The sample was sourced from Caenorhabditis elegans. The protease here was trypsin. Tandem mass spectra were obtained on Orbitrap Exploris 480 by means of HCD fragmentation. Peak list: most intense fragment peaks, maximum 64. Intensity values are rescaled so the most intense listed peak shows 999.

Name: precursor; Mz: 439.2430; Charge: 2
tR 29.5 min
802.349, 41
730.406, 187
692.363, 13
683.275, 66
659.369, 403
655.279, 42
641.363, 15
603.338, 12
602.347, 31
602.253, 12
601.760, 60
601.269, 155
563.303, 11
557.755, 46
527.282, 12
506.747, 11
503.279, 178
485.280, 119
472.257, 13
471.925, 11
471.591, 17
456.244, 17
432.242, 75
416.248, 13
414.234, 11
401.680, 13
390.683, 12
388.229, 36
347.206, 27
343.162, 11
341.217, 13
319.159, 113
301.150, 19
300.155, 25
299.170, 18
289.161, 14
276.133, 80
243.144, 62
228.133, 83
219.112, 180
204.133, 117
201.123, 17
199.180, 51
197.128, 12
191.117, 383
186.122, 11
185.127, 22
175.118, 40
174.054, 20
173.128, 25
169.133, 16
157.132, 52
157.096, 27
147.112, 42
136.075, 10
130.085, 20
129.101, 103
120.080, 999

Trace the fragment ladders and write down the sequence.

The neutral mass calculated from the precursor m/z 439.2430 and charge 2+ is 876.471 Da.

y series, C-terminal residue first, counted from water plus a proton (19.018):
y1 147.112: +128.094 = K
y2 204.133: +57.021 = G
y3 319.159: +115.026 = D
y4 432.242: +113.083 = L/I
y5 503.279: +71.037 = A
y6 602.347: +99.068 = V
y7 659.369: +57.022 = G
y8 730.406: +71.037 = A
The gap from the last y ion to the whole peptide (MH+) is 147.07, which corresponds to F

In the b series, reading runs from the N-terminus and begins at a proton (1.007):
b2 219.112: +218.105 = a gap (could be A + F, in either order)
b3 276.133: +57.021 = G

FAGVALDGK is the matched peptide, and its calculated mass is 876.471 Da. Telling L from I takes more than these masses.

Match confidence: very strong, 99%
Ion assignments: 120.080: imm(F), 129.101: y1-18, 130.085: y1-17, 147.112: y1, 157.096: GV internal, 157.132: AL-28 internal, 185.127: AL internal, 186.122: y2-18, 191.117: a2, 204.133: y2, 219.112: b2, 228.133: AGV internal, 276.133: b3, 299.170: AGVA internal, 300.155: ALD internal, 301.150: y3-18, 319.159: y3, 341.217: GVAL internal, 414.234: y4-18, 432.242: y4, 503.279: y5, 602.347: y6, 641.363: y7-18, 659.369: y7, 730.406: y8